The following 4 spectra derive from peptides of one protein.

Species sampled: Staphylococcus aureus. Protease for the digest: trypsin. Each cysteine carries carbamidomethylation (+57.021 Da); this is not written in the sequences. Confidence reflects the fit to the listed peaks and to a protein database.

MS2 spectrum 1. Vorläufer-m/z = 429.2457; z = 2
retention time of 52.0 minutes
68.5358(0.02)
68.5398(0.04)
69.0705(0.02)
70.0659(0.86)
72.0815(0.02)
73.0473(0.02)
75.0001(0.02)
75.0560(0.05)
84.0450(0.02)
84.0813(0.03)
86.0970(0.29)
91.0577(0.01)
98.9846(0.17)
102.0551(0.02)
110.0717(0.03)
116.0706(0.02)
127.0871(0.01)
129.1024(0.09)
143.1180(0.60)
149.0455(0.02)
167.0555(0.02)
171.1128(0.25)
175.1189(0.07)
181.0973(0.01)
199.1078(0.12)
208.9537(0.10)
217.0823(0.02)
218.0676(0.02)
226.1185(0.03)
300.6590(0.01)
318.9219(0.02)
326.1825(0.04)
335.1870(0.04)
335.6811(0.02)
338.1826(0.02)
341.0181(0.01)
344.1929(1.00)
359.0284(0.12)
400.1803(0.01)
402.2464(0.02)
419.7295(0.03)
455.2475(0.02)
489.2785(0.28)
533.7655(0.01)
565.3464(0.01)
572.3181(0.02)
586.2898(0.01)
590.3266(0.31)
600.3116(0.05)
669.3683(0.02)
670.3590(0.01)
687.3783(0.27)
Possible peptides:
* GIPTSNLR - confident, 99%
Assigned peaks: imm. P at 70.0659, imm. L/I at 86.0970, a2 at 143.1180, b2 at 171.1128, y1 at 175.1189, int PT-H2O at 181.0973, int PT at 199.1078, y6-H2O++ at 335.1870, y6-NH3++ at 335.6811, y6++ at 344.1929, int PTSN at 400.1803, y3 at 402.2464, y4 at 489.2785, y5-H2O at 572.3181, y5 at 590.3266, y6-H2O at 669.3683, y6 at 687.3783

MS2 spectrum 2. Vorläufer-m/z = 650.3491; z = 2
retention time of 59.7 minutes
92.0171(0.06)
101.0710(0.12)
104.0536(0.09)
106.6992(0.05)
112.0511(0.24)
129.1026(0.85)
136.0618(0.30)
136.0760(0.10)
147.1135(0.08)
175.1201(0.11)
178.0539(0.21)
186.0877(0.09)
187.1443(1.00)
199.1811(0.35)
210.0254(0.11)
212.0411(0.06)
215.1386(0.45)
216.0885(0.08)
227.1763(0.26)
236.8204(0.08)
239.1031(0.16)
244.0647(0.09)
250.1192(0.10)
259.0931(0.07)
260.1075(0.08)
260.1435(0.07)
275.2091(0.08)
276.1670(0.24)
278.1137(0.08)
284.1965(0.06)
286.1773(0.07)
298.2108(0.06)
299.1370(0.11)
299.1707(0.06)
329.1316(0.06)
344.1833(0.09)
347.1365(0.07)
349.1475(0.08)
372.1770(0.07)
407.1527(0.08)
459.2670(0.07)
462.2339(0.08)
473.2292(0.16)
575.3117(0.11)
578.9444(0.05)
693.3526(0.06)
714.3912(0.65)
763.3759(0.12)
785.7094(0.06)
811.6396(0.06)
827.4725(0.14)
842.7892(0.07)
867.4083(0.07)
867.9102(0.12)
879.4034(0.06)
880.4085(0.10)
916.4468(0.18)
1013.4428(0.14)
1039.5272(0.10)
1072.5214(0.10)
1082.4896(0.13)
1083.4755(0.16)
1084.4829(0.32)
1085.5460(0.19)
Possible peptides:
* TLEELPENARK - confident, 99%
Assigned peaks: y1-H2O at 129.1026, y1 at 147.1135, a2 at 187.1443, b2 at 215.1386, b3 at 344.1833, int LEE at 372.1770, b4 at 473.2292, y6 at 714.3912, y7 at 827.4725, y9 at 1085.5460

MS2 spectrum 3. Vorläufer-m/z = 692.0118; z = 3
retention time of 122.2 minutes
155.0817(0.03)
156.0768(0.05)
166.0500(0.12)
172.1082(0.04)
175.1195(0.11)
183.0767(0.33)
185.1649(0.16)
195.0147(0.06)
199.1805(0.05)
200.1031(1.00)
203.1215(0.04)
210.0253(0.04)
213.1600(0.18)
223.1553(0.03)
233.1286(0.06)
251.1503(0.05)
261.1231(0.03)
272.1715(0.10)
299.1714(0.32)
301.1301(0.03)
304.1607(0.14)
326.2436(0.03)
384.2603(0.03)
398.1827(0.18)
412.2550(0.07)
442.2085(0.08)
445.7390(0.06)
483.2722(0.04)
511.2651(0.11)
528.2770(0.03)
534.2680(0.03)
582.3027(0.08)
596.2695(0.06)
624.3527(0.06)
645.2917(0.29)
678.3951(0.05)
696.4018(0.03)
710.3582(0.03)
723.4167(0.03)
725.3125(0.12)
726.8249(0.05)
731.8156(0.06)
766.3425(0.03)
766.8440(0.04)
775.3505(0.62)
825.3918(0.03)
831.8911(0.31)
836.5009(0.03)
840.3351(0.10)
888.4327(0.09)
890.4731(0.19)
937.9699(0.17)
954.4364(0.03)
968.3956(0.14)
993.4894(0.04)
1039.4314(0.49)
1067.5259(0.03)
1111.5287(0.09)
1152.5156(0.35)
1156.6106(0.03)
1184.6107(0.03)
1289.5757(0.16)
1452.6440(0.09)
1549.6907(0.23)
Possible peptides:
* AQVILPYHLAQDEYEER - confident, 99%
Assigned peaks: a2 at 172.1082, y1 at 175.1195, b2-NH3 at 183.0767, int VI-CO at 185.1649, b2 at 200.1031, int VI at 213.1600, int HL-CO at 223.1553, int PY-CO at 233.1286, int HL at 251.1503, int PY at 261.1231, b3 at 299.1714, int YH at 301.1301, y2 at 304.1607, int VIL at 326.2436, a4 at 384.2603, int PYH at 398.1827, b4 at 412.2550, int LPYH at 511.2651, int PYHLA at 582.3027, y4 at 596.2695, y10++ at 645.2917, int PYHLAQ at 710.3582, y5 at 725.3125, y11++ at 726.8249, y12-H2O++ at 766.3425, y12-H2O++ iso1 at 766.8440, y12++ at 775.3505, y13++ at 831.8911, y6 at 840.3351, y14++ at 888.4327, y15++ at 937.9699, y7 at 968.3956, y16-NH3++ at 993.4894, y8 at 1039.4314, y9 at 1152.5156, y10 at 1289.5757, y11 at 1452.6440, y12 at 1549.6907

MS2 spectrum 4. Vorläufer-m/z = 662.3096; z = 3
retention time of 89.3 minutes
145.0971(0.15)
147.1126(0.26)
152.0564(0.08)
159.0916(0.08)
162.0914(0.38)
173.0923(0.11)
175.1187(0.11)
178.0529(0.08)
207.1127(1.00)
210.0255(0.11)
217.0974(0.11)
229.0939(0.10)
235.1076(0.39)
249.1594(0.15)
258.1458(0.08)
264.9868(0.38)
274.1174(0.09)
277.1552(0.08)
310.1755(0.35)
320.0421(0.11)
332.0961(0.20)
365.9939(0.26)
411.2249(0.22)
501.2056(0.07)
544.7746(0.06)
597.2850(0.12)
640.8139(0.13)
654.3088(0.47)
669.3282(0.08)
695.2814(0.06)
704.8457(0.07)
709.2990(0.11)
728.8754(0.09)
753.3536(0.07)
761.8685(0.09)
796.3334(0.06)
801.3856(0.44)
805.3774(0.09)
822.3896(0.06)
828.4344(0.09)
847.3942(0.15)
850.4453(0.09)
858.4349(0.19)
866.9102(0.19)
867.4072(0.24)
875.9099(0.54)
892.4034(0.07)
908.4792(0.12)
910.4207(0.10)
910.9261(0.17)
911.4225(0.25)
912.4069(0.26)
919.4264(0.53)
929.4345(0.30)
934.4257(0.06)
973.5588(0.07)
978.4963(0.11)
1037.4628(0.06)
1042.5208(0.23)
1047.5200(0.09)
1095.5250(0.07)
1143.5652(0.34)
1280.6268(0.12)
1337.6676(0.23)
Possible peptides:
* FSGGNNAGHTIQFGGETYK - confident, 99%
Assigned peaks: y1 at 147.1126, a2 at 207.1127, b2-H2O at 217.0974, int NN at 229.0939, b2 at 235.1076, b3-H2O at 274.1174, y2 at 310.1755, y3 at 411.2249, y5 at 597.2850, y11++ at 640.8139, y6 at 654.3088, y12++ at 669.3282, y13++ at 704.8457, y14-NH3++ at 753.3536, y14++ at 761.8685, y16++ at 847.3942, y17-H2O++ at 866.9102, y17-H2O++ iso1 at 867.4072, y17++ at 875.9099, y18-H2O++ at 910.4207, y18-H2O++ iso1 at 910.9261, y8-H2O at 911.4225, y8-NH3 at 912.4069, y18++ at 919.4264, y8 at 929.4345, y9 at 1042.5208, y10 at 1143.5652, y11 at 1280.6268

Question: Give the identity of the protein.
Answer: Adenylosuccinate synthetase (purA, P65884).

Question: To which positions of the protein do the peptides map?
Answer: FSGGNNAGHTIQFGGETYK (33-51), GIPTSNLR (90-97), AQVILPYHLAQDEYEER (102-118), TLEELPENARK (385-395).

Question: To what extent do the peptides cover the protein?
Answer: covered=55; length=427 residues; coverage=13%